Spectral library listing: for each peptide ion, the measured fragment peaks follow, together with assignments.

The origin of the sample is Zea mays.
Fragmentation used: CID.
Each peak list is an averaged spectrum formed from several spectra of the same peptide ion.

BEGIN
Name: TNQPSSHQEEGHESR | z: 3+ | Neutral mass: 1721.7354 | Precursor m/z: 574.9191
M/Z	Rel. Int.	Ion
344.150	65	b3
391.184	65	y3
497.211	110
497.539	102
529.881	96
554.730	77	y9++
563.560	160
569.238	104	prec-NH3+++
585.264	106	y5
598.246	81	b11++
641.763	165	y11++
681.283	81	y12-H2O++
681.778	92	y12-NH3++
690.291	999	y12++
714.303	113	y6
745.315	124	y13-H2O++
745.807	253	y13-NH3++
754.320	124	y13++
816.824	51
843.348	99	y7
971.405	89	y8
END
Probability correct: 0.99

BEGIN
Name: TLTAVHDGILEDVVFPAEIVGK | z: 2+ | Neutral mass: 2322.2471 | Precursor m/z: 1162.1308
M/Z	Rel. Int.	Ion
14.000	24
15.000	25
411.216	117	internal PAEI
416.283	176	y4
471.259	169
545.322	176	y5
623.340	336	b6
682.848	102	b13++
713.410	999	y7
738.368	323	b7
795.391	149	b8
803.420	160
813.406	98
860.473	326	y8
884.448	164
908.473	415	b9
919.475	282	y17++
954.482	93	b18++
959.545	179	y9
1011.521	173
1021.558	144	b10
1058.607	155	y10
1118.546	177
1150.598	113	b11
1153.110	176	prec-H2O++
1154.098	150
1164.604	401
1415.763	98	y13
1463.769	167	b14
1610.829	145	b15
END
Probability correct: 0.99

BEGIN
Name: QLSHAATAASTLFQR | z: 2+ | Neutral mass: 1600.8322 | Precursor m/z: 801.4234
M/Z	Rel. Int.	Ion
367.171	23	internal SHAA
449.213	65	b4-NH3
466.230	69	b4
537.267	119	b5
563.323	33	y4
592.285	54
608.306	82	b6
637.327	141	y12++
680.839	106	y13++
681.343	109	y13++ isotope
709.354	64	b7
737.382	39	y14++
737.882	47	y14++ isotope
751.403	79	y6
780.386	47	b8
783.900	81
784.393	90
792.407	521	prec-H2O++
792.903	999	prec-NH3++
803.899	38
804.393	260
822.433	149	y7
834.401	28	b9-NH3
851.425	53	b9
893.471	113	y8
994.521	149	y9
1065.553	212	y10
1080.470	33
1081.467	39
1136.589	131	y11
1274.651	24
END
Probability correct: 0.99